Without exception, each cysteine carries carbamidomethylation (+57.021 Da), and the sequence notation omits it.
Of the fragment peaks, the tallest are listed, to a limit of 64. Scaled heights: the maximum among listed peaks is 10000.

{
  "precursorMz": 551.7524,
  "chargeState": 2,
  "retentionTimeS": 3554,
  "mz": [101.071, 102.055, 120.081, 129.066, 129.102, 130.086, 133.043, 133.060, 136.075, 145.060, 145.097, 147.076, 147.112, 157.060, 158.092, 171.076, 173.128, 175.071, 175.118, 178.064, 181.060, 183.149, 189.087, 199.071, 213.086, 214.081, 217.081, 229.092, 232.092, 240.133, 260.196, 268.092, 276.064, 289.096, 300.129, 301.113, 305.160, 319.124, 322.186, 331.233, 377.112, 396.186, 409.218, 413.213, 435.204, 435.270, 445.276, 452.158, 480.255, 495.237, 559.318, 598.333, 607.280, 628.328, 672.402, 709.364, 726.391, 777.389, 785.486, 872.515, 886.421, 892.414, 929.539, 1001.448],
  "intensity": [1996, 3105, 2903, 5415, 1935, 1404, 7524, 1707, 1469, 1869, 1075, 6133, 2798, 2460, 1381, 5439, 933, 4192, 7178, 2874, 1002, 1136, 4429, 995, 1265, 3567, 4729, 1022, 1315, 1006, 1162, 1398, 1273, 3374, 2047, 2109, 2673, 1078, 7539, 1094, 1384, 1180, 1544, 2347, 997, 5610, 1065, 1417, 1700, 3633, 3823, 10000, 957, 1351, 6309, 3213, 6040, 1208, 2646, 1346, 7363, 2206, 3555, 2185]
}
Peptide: TDCQYIFR, probability 0.99
Modified residues: only the fixed ones; Molecular formula: C48H71N13O15S; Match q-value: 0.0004; Source protein: CD7 molecule (CD7, A0A5F5PY79); Precursor neutral mass: 1101.490 Da
Fragment matches: immonium Q = 101.071, immonium F = 120.081, immonium C(cam) = 133.043, immonium Y = 136.075, y(1)-NH3 = 158.092, y(1) = 175.118, a(2) = 189.087, b(2)-H2O = 199.071, b(2) = 217.081, y(2)-NH3 = 305.160, y(2) = 322.186, b(3) = 377.112, y(6)-NH3++ = 435.204, y(3) = 435.270, CQY internal = 452.158, y(4) = 598.333, y(5)-NH3 = 709.364, y(5) = 726.391, y(6) = 886.421, y(7) = 1001.448

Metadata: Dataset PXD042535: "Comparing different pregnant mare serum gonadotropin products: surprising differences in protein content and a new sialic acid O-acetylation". Species: Equus caballus. The sample: material: pregnant mare serum gonadotropin product; product: company D. The digestion used trypsin. Instrument for these spectra: Q Exactive.